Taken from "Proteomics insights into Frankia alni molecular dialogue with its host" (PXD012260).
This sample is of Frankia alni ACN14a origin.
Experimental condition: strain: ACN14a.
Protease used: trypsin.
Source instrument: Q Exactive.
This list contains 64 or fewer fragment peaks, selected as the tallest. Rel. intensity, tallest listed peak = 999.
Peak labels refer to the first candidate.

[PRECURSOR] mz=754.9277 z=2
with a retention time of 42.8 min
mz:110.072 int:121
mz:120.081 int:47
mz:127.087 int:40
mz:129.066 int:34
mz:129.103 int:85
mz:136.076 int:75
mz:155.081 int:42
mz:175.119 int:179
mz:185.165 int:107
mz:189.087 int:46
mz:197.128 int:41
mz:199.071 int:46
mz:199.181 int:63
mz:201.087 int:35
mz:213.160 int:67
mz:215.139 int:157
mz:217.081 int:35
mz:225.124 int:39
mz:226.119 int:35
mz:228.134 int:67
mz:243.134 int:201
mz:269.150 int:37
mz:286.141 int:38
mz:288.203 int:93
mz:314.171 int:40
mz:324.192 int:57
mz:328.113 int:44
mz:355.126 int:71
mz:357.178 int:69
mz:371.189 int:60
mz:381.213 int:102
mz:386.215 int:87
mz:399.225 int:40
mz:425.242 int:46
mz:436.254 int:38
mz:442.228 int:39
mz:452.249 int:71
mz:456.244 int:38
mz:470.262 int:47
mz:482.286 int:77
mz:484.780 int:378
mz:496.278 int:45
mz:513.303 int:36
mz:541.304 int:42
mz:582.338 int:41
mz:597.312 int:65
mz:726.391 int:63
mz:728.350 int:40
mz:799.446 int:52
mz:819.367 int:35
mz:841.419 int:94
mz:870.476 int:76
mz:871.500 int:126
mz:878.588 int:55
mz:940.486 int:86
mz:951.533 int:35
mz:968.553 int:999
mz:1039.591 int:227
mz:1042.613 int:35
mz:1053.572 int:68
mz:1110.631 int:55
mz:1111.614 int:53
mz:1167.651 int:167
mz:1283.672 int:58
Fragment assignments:
ion	m/z
y1 +R	175.119
y9	871.500
y9^2	436.254
y10 +P	968.553
y10^2	484.780
y11 +A	1039.591
y12 +A	1110.631
y13 +G	1167.651
b2 +EL	243.134
b4 +VG	399.225
b5 +A	470.262
b6 +A	541.304
y10-NH3	951.533
b2-H2O	225.124
b3-H2O	324.192
b4-H2O	381.213
b5-H2O	452.249
a2	215.139
a6	513.303
internal-GA	129.066
internal-LV-CO	185.165
internal-LV	213.160
internal-VGA	228.134
Plausible peptides: {"ELVGAAPPSAIGATVR": 0.90}
Modified residues: none
Elemental formula: C66H113N19O21
Theoretical neutral mass: 1507.8358 Da
Precursor error: +3.3 ppm
Intensity explained: 59%
Cleavages seen: 7 of 15
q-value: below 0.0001
Protein match: Short chain dehydrogenase/reductase (FRAAL3042, Q0RLB9)
Protein positions: 240-255
Species: Frankia alni